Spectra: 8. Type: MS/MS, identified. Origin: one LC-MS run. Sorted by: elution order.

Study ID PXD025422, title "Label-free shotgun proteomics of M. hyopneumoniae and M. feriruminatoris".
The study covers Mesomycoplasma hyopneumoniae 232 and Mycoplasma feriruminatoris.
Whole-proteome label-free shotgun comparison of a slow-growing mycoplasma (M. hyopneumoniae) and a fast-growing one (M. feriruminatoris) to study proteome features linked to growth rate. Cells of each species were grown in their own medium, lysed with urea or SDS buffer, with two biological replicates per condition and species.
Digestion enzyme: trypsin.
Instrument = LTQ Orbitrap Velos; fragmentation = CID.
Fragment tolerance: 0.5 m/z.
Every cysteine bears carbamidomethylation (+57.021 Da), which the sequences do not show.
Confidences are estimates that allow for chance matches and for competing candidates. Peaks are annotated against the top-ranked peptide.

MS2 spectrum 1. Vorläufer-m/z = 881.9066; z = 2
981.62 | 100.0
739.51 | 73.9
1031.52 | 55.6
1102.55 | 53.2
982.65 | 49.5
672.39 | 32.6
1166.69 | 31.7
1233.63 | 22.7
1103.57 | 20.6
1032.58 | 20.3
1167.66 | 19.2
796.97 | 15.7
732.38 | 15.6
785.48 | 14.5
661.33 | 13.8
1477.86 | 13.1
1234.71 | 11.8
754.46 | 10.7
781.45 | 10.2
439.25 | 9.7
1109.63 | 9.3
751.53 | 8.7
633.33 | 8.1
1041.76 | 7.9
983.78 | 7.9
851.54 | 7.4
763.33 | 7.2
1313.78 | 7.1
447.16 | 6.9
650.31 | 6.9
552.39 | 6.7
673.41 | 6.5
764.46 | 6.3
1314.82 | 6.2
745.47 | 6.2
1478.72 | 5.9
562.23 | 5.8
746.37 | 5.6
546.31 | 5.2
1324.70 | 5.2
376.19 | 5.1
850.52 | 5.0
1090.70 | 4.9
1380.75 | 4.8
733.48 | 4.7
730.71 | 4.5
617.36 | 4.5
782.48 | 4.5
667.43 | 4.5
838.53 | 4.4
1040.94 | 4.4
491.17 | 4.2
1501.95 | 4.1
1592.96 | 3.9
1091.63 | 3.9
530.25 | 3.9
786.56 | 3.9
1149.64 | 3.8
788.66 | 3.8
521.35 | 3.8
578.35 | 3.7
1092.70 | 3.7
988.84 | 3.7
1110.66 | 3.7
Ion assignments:
739.51  y12^2+
1031.52  y8
1102.55  y9
1233.63  y10
1103.57  y9 M+1
1032.58  y8 M+1
796.97  y13^2+
732.38  b7
661.33  b6
1477.86  y12
1234.71  y10 M+1
754.46  y6
439.25  y3
633.33  a6
650.31  y5-NH3
552.39  y4
1478.72  y12 M+1
1324.70  b12
850.52  y7-H2O
1380.75  y11
733.48  b7 M+1
617.36  y10^2+
667.43  y5
530.25  b5
ID: VADPFMAYNSDIYEK [firm]

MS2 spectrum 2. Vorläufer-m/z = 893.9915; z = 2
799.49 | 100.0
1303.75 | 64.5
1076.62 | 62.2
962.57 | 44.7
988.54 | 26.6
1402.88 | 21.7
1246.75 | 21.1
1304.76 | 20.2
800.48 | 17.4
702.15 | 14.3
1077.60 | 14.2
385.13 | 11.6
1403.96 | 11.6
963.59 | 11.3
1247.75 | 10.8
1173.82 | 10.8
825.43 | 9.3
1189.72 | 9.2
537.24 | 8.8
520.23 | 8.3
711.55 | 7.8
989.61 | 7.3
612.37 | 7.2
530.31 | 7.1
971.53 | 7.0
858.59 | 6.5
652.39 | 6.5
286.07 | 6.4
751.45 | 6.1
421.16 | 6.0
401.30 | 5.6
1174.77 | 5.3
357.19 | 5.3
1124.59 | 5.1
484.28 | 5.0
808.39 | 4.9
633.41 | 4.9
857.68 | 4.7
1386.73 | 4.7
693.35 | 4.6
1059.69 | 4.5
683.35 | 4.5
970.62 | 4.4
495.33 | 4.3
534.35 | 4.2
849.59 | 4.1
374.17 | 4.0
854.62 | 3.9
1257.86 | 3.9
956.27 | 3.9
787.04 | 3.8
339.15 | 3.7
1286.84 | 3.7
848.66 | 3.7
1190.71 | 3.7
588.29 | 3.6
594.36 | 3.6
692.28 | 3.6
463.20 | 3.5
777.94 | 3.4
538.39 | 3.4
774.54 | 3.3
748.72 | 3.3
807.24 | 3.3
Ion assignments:
799.49  y7
1303.75  y12
1076.62  y9
962.57  y8
988.54  b10
1402.88  y13
1246.75  y11
1304.76  y12 M+1
800.48  y7 M+1
702.15  y13^2+
1077.60  y9 M+1
385.13  b4
1403.96  y13 M+1
963.59  y8 M+1
1247.75  y11 M+1
825.43  b9
1189.72  y10
711.55  b8
989.61  b10 M+1
530.31  y4
971.53  b10-NH3
652.39  y12^2+
286.07  b3
751.45  y14^2+
401.30  y3
357.19  a4
484.28  b5
808.39  b9-NH3
1386.73  b14
970.62  b10-H2O
787.04  y15^2+
1190.71  y10 M+1
ID: VDAVVGGLNYPTAEILR [firm]

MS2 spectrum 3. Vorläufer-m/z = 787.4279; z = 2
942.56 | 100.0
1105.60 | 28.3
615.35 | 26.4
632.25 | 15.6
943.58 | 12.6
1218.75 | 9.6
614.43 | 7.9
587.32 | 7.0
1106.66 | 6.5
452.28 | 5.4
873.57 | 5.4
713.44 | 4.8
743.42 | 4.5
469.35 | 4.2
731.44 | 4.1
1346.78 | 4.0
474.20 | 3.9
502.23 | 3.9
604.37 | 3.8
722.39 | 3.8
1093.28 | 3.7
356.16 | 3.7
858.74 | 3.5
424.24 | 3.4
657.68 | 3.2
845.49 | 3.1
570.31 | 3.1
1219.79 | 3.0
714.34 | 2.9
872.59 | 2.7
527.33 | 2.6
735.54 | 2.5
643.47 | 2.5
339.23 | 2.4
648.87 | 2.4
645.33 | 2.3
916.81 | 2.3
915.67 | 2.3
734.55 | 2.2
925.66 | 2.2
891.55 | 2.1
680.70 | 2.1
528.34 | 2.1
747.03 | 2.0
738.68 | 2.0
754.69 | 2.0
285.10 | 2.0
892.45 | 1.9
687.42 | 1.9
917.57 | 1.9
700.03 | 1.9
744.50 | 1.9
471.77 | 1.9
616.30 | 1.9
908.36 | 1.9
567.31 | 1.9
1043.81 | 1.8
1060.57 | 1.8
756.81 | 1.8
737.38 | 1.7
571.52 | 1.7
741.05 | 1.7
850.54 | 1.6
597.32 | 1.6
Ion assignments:
942.56  y9
1105.60  y10
615.35  b6-NH3
632.25  b6
943.58  y9 M+1
1218.75  y11
614.43  b6-H2O
1106.66  y10 M+1
452.28  b5-NH3
469.35  b5
1346.78  y13
604.37  a6
356.16  b4
845.49  y8
1219.79  y11 M+1
339.23  b4-NH3
616.30  b6-NH3 M+1
ID: NLGALYPSLNDVGLK [good]

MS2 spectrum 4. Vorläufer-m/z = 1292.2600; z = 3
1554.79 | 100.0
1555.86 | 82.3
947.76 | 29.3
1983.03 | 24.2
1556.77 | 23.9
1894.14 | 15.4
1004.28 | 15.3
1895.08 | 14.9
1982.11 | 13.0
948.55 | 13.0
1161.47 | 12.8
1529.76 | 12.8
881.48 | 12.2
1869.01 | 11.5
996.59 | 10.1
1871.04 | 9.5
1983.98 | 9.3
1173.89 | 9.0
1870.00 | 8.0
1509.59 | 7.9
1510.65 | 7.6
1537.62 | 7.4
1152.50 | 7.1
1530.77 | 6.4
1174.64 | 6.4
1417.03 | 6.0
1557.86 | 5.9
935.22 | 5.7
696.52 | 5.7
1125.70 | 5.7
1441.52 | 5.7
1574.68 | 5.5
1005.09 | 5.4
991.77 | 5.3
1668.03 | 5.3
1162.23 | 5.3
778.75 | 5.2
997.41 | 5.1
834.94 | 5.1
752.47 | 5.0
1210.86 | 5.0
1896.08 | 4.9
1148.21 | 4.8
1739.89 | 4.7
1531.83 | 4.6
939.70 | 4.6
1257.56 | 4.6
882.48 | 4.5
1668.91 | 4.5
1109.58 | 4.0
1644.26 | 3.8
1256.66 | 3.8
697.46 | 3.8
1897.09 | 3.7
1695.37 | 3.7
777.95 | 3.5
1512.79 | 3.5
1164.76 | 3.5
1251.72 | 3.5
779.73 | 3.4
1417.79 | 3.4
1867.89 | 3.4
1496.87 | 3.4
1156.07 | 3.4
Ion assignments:
1554.79  y13
1555.86  y13 M+1
947.76  y16^2+
1894.14  y16
1004.28  y17^2+
1895.08  y16 M+1
1982.11  b17
1161.47  b20^2+
1529.76  b13
881.48  y7
1869.01  b16
996.59  y8
1173.89  y20^2+
1870.00  b16 M+1
1509.59  y26^2+
1530.77  b13 M+1
935.22  b16^2+
991.77  b17^2+
1668.03  y14
997.41  y8 M+1
752.47  y6
1739.89  b15
882.48  y7 M+1
1668.91  y14 M+1
1109.58  y9
1256.66  y10
1512.79  b13-NH3
ID: NDQENQEGEEIKDPLELPEIPSNFIDEYNQDGR [good]

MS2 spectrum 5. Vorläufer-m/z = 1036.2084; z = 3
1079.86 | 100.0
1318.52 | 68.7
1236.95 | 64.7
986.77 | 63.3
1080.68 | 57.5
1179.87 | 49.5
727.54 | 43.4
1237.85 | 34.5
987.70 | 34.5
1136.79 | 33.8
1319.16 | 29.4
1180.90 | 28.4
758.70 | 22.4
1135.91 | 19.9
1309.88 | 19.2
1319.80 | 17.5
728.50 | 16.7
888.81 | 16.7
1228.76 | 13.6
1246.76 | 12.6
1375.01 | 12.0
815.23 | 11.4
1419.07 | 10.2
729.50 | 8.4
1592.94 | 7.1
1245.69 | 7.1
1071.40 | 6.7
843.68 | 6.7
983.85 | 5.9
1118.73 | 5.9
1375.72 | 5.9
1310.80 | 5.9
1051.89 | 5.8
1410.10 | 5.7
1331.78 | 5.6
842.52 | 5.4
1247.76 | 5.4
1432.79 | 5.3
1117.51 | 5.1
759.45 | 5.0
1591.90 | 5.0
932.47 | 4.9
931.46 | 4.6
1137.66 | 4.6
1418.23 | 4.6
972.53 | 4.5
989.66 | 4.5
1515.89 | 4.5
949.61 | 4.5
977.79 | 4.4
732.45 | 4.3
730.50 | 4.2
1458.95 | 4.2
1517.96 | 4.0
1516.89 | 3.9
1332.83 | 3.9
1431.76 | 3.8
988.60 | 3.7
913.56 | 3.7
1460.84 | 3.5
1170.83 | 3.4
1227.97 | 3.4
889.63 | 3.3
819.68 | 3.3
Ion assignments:
1079.86  y19^2+
1318.52  y23^2+
1236.95  y22^2+
986.77  y17^2+
1179.87  y21^2+
727.54  y6
758.70  y13^2+
1135.91  y20^2+ or b11
728.50  y6 M+1
888.81  y15^2+
1228.76  y10-H2O
1246.76  y10
1375.01  y24^2+
815.23  y14^2+
1331.78  b13
842.52  y7
1247.76  y10 M+1
1591.90  b15
1418.23  y25^2+
1515.89  y13
949.61  b9
732.45  b7-NH3
1458.95  y12
1516.89  y13 M+1
1332.83  b13 M+1
1460.84  b14-H2O
ID: ASLSLYNSLGEPVFLGPDYQLDPVLDRK [firm]

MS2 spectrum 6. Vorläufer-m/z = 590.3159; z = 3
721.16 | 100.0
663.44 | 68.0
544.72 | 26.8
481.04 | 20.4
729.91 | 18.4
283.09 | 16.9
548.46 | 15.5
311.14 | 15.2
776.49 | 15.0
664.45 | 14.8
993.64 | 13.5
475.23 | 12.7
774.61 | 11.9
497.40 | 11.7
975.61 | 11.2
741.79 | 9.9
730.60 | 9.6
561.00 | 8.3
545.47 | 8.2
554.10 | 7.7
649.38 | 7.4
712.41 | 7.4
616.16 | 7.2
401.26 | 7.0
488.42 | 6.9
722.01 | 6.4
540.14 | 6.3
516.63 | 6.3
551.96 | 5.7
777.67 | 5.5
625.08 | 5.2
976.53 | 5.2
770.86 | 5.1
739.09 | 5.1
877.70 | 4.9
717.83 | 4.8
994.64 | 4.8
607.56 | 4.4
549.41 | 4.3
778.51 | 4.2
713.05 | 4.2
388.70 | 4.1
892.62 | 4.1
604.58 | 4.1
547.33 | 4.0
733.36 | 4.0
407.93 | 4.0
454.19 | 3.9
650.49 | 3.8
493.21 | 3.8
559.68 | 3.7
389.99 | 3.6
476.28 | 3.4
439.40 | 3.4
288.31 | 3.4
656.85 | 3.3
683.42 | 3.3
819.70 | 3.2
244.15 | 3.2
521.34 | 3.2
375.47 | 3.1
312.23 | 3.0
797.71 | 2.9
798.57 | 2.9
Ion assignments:
721.16  y12-H2O^2+
663.44  y5
544.72  b9-H2O^2+
729.91  y12^2+
283.09  a2
548.46  y4
311.14  b2
776.49  y6
664.45  y5 M+1
993.64  b8
497.40  b8^2+
741.79  b12^2+
561.00  y9^2+
649.38  b5
401.26  y3
777.67  y6 M+1
877.70  y7
994.64  b8 M+1
549.41  y4 M+1
650.49  b5 M+1
439.40  y7^2+
288.31  y2
521.34  b4
ID: YFPIQDQTIDFLIR [firm]

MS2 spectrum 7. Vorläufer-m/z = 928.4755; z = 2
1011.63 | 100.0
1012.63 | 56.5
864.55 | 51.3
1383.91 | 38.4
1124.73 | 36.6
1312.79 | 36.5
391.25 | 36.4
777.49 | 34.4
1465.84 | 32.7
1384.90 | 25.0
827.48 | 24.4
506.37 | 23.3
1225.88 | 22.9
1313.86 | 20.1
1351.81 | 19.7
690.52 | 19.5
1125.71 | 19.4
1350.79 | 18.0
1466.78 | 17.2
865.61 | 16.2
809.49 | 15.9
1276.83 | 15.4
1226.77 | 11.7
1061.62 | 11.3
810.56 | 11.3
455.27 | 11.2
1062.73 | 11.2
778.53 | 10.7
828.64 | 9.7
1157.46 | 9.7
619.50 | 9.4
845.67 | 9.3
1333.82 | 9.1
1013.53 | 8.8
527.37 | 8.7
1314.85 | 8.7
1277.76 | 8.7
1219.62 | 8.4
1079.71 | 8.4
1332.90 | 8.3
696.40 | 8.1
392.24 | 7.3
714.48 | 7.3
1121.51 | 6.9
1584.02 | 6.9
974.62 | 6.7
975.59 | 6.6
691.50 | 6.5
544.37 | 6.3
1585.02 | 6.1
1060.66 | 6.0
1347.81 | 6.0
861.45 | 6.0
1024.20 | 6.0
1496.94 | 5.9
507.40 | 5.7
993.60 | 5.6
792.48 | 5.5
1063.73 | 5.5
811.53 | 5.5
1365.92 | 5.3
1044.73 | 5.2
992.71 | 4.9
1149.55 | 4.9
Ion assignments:
1011.63  y9
1012.63  y9 M+1
864.55  y8
1383.91  y13
1124.73  y10
1312.79  y12
391.25  y3
777.49  y7
1465.84  b15
1384.90  y13 M+1
827.48  b9-H2O
506.37  y4
1225.88  y11
1313.86  y12 M+1
690.52  y6
1125.71  y10 M+1
1350.79  b14
1466.78  b15 M+1
865.61  y8 M+1
1226.77  y11 M+1
1061.62  b11-H2O
455.27  b5-H2O
778.53  y7 M+1
828.64  b9-H2O M+1
619.50  y5
845.67  b9
1333.82  b14-NH3
527.37  b6-NH3
1219.62  b13-H2O
1079.71  b11
392.24  y3 M+1
714.48  b8-H2O
1584.02  y15
974.62  b10-H2O
691.50  y6 M+1
544.37  b6
1585.02  y15 M+1
1496.94  y14
507.40  y4 M+1
993.60  y9-H2O
792.48  y15^2+
1365.92  y13-H2O
992.71  b10
1149.55  b12-NH3
ID: NASSIASTIFSSALDPFK [firm]

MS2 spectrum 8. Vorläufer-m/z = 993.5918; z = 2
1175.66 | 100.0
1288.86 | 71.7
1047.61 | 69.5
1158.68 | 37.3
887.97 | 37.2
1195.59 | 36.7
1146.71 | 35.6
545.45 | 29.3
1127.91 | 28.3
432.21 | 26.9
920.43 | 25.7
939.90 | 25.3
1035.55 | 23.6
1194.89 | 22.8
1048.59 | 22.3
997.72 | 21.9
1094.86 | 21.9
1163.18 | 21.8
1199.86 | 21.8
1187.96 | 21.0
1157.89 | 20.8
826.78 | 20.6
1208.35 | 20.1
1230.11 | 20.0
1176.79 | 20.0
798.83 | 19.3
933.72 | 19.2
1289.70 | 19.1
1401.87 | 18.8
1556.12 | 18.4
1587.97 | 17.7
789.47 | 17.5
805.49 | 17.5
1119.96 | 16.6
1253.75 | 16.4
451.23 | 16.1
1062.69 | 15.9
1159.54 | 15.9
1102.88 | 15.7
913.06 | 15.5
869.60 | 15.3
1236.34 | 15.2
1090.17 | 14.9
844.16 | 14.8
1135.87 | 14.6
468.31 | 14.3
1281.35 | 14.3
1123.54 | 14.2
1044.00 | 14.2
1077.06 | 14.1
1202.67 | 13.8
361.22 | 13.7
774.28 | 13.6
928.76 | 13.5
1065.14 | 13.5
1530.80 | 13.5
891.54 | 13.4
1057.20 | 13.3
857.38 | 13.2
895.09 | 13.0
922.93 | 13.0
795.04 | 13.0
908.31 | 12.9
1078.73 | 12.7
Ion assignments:
1175.66  y10
1288.86  y11
1047.61  y9
1158.68  y10-NH3
887.97  y16^2+
545.45  y5
432.21  y4
1035.55  b10-H2O
1048.59  y9 M+1
1176.79  y10 M+1
933.72  y8
1289.70  y11 M+1
1401.87  y12
1587.97  y14
805.49  y7
1159.54  y10-NH3 M+1
844.16  y15^2+
361.22  y3
1530.80  y13
ID: IVSVGELLQNQFLIALTK [good]